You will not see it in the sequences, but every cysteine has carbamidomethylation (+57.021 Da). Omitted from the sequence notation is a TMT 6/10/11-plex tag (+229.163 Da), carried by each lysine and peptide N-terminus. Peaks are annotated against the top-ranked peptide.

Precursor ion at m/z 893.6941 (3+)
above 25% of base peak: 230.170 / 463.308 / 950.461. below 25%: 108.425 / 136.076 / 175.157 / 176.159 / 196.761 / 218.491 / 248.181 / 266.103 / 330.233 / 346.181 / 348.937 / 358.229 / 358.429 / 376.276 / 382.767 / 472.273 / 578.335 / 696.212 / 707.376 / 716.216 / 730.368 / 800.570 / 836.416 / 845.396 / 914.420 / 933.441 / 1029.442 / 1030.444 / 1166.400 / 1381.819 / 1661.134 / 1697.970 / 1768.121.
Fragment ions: none
Top candidate: unknown

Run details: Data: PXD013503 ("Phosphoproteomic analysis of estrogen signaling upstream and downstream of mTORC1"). The sample was sourced from Homo sapiens. Experimental condition: strain: MCF-7; material: cells; mixed conditions: estrogen; estrogen plus rapamycin. Run on Q Exactive.